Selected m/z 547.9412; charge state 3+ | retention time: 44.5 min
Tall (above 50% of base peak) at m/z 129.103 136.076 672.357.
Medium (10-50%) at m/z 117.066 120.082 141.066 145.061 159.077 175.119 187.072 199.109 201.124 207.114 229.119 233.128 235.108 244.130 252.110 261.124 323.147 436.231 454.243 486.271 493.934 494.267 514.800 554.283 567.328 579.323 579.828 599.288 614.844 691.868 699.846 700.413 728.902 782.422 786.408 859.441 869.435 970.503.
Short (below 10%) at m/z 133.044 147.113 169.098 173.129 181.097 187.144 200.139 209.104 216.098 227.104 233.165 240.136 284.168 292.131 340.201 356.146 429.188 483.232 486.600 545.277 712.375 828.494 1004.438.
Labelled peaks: y3 +HAI at 340.201; y5 +GG at 454.243; y6 +L at 567.328; y6²⁺ at 284.168; y9 +GSA at 782.422; y11 +TS at 970.503; y12²⁺ +H at 554.283; y14²⁺ +YQ at 699.846; b2 +SG at 145.061; b3 +V at 244.130; b10 at 1004.438; y12-H2O²⁺ at 545.277; a2 at 117.066; internal-GSA at 216.098; internal-GGH at 252.110; internal-GGHA at 323.147; internal-YQH at 429.188; Imm-Y at 136.076
Top candidate: SGVYQHTSGSALGGHAI
Estimated confidence: very strong
Elemental formula: C70H108N22O24
Precursor error: +6.7 ppm
Backbone bonds with an ion: 9 of 16
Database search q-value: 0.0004
Protein: Peptidase C1A papain C-terminal domain-containing protein (NEMVEDRAFT_v1g191860, A7SNX0)
Location: 187-203
Species: Nematostella vectensis
Measured neutral mass: 1640.802 Da
Termini: one end was not made by the enzyme
Order not shown by the fragments: S1-G2, Y4-Q5, T7-S8, G9-S10, H15-I17

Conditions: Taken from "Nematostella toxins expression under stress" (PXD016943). The sample under study is from Nematostella vectensis. Experimental condition: material: whole polyps (3 females pooled); strain: North Carolina population; treatment: control (20 °C, normal conditions). Proteolytic enzyme: trypsin. Instrument and fragmentation method: Q Exactive, HCD.